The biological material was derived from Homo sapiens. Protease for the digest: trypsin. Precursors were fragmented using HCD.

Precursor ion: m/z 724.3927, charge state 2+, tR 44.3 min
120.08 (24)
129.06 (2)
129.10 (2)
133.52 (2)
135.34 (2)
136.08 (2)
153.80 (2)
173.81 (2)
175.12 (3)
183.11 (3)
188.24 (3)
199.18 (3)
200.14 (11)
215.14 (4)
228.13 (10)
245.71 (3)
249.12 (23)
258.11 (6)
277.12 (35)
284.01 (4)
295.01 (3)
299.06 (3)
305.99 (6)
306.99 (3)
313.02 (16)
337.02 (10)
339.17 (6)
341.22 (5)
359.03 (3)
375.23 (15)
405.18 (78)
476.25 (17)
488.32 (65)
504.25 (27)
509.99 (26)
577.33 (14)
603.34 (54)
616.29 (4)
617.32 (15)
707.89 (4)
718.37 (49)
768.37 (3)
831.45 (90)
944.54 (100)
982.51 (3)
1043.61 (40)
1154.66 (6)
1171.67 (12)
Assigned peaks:
mz,ion
175.12,y1
375.23,y3
488.32,y4
603.34,y5
718.37,y6
831.45,y7
944.54,y8
1043.61,y9
1171.67,y10
277.12,b2
405.18,b3
504.25,b4
617.32,b5
577.33,y10-18^2
249.12,a2
476.25,a4
200.14,int QV-28
228.13,int QV
258.11,int EQ
341.22,int QVI
120.08,immonium F
Putative peptide: FEQVILDN(deam)IVTR, 0.99
Modified residues: deamidation on N8; Calculated mass: 1446.7718 Da; Precursor mass error: -0.7 ppm; Explained intensity: 84%; Bond coverage: 9 of 11; Protein: Uridine phosphorylase 2 (UPP2, O95045); Position in protein: 173-184; Protein's organism: Homo sapiens